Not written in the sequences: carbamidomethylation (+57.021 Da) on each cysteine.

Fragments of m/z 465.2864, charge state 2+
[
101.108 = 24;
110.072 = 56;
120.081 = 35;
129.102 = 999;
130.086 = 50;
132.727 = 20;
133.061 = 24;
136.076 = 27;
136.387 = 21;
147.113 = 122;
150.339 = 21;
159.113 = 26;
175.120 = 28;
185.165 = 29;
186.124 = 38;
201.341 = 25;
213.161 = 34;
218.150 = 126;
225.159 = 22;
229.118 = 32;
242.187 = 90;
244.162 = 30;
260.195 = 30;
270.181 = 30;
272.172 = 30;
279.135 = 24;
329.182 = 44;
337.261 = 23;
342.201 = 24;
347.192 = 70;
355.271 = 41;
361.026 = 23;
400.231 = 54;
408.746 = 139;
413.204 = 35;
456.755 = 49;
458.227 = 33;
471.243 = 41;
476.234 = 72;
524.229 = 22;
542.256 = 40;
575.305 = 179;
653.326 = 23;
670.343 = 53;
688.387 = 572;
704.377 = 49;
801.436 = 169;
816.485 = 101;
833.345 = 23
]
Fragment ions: 147.113 [y1 +K], 218.150 [y2 +A], 347.192 [y3 +E], 476.234 [y4 +E], 575.305 [y5 +V], 688.387 [y6 +L], 816.485 [y7 +K], 408.746 [y7 2+], 242.187 [b2 +LK], 355.271 [b3 +L], 129.102 [y1-H2O], 130.086 [y1-NH3], 329.182 [y3-H2O], 458.227 [y4-H2O], 400.231 [y7-NH3 2+], 225.159 [b2-NH3], 337.261 [b3-H2O], 185.165 [internal-LV-CO], 213.161 [internal-LV], 229.118 [internal-VE], 342.201 [internal-LVE], 471.243 [internal-LVEE], 101.108 [imm K]
Candidate: LKLVEEAK
Assignment confidence: very strong
Molecular formula: C42H76N10O13
Precursor error: -1.2 ppm
Bond coverage: 7 of 7
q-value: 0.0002
Neutral mass: 928.558 Da
Stretches of unproven order: none

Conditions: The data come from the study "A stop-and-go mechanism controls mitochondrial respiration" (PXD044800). The origin of the sample is Saccharomyces cerevisiae. Experimental condition: material: mitochondria. Proteins were cut into peptides with trypsin. Mass spectrometer: Orbitrap Exploris 480.